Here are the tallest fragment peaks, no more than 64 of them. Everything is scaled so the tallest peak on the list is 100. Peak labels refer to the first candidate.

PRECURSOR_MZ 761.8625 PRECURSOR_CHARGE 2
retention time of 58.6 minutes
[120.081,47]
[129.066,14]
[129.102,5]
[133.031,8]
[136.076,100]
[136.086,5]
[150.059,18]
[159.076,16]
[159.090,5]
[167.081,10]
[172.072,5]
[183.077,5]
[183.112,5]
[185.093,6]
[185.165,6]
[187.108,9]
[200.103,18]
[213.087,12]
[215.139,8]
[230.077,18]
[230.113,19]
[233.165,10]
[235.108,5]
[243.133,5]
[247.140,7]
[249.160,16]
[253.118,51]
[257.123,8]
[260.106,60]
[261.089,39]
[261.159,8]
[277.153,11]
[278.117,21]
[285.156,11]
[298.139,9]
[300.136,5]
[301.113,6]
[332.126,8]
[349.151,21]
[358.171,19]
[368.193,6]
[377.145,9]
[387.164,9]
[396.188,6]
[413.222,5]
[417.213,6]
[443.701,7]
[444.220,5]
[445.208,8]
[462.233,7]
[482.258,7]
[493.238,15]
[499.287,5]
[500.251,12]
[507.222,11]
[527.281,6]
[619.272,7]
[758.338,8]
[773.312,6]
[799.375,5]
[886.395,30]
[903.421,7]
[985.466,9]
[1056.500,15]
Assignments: F immonium = 120.081 | y1 = 150.059 | b3 = 230.077 | internal TGA = 230.113 | internal GAQ = 257.123 | y2-H2O = 260.106 | y2-NH3 = 261.089 | y2 = 278.117 | internal GNI = 285.156 | internal EGN = 301.113 | y3-NH3 = 332.126 | y3 = 349.151 | internal TGAQ = 358.171 | b4 = 377.145 | y5 = 507.222 | b6 = 619.272 | b8-NH3 = 773.312 | b9-NH3 = 886.395 | b9 = 903.421
Candidates, best first: {"GGDFLEGNIITGAQM": "firm, 99%"}
Monoisotopic mass: 1521.7133 Da; Error: -1.9 ppm; Bond coverage: 8 of 14; Precursor neutral mass: 1521.710 Da; Specificity: one end was not made by the enzyme; Stretches of unproven order: G1-D3, L5-E6, G7-I9, T11-G12

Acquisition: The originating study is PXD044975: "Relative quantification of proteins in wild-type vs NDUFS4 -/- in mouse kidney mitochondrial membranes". The sample was sourced from Mus musculus. Sample conditions: material: kidney mitochondrial membranes; genotype: wild type; health: healthy; time: age 4-5 weeks. The sample was digested using trypsin. The peptide ions were fragmented by HCD; the mass spectrometer was Q Exactive HF.